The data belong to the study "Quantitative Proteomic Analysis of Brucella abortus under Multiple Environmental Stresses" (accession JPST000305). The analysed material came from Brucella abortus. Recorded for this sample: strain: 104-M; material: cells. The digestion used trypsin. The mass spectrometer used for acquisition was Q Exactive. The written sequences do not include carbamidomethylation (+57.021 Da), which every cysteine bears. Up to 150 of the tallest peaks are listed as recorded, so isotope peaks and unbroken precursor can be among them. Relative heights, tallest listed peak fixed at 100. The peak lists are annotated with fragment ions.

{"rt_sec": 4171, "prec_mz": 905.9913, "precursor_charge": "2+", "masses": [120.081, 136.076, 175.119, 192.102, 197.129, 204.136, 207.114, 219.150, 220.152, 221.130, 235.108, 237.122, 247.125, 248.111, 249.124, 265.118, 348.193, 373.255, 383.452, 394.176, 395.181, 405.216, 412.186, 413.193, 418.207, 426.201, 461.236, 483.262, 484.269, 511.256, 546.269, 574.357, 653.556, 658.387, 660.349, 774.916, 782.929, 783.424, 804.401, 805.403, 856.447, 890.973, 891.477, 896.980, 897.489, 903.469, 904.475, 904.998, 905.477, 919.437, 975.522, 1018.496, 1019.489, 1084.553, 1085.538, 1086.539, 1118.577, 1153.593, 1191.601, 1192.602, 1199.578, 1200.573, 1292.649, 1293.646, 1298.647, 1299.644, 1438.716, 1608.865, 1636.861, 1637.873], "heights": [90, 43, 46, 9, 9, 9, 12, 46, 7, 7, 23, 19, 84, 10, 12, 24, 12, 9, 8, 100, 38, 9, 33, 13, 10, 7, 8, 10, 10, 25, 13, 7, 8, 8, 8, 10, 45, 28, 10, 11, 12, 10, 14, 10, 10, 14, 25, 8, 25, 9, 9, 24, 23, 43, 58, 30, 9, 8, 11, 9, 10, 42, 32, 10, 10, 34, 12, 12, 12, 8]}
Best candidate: unidentified
Measured neutral mass: 1809.968 Da